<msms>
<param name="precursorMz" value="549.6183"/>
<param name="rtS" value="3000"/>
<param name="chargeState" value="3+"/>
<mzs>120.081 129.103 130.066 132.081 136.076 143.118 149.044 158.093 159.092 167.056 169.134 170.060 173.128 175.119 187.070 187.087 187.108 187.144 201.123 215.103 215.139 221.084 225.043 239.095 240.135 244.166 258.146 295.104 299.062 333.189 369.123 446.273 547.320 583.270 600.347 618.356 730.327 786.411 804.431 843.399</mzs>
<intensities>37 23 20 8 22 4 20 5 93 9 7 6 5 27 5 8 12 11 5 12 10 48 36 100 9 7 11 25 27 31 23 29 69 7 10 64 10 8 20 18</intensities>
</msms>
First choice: EKLDDELWATLSAR
Conf.: 99%
PTMs: none
Chemical formula: C72H115N19O25
Calculated monoisotopic mass: 1645.8312 Da
Intensity explained: 46%
Bond coverage: 8 of 13
Fragment annotation: [(158.093, "y1-NH3"), (159.092, "Imm-W"), (173.128, "internal LS-CO"), (175.119, "y1"), (187.144, "internal TL-CO"), (201.123, "internal LS"), (215.139, "internal TL"), (240.135, "b2-H2O"), (258.146, "b2"), (333.189, "y3"), (446.273, "y4"), (547.320, "y5"), (583.270, "b5-H2O"), (600.347, "y6-H2O"), (618.356, "y6"), (730.327, "b6"), (804.431, "y7")]

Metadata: Digest: trypsin. Fragmentation was carried out by HCD, with Q Exactive HF as the instrument.